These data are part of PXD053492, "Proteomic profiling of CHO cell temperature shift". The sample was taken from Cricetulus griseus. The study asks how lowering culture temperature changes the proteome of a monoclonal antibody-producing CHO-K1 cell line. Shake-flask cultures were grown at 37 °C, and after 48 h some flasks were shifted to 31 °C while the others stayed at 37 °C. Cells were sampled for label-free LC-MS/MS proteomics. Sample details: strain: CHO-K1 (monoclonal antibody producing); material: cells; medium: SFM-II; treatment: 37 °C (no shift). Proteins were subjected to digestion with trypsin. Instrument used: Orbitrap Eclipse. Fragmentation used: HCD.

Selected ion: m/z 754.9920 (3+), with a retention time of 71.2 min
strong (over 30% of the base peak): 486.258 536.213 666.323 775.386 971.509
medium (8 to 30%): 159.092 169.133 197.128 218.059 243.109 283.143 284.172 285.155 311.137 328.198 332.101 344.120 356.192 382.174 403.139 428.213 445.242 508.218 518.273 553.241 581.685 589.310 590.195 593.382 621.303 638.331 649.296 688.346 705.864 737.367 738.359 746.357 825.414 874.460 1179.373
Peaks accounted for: [(159.092, "Imm-W"), (169.133, "int(PV-CO)"), (197.128, "int(PV)"), (218.059, "b2+"), (243.109, "int(GNA)"), (284.172, "y2+"), (332.101, "b3+"), (344.120, "int(GGND)"), (403.139, "b4+"), (486.258, "y8++"), (518.273, "y4+"), (589.310, "y5+"), (688.346, "int(PVWAYA)"), (775.386, "y6+"), (874.460, "y7+"), (971.509, "y8+"), (1179.373, "b12+")]
Shortlist:
* C(cam)GNAGSC(cam)EGGNDLPVWAYAHK 99%
PTMs: carbamidomethylation on C1 and carbamidomethylation on C7 | Precursor mass error: -1.8 ppm | Intensity explained: 49% | Cleavages seen: 10 of 20 | Source protein: Cathepsin Z (ctsz, Q9EPP7) | Protein positions: 128-148 | Protein's organism: Cricetulus griseus | Precursor neutral mass: 2261.954 Da | Termini: one end was not made by the enzyme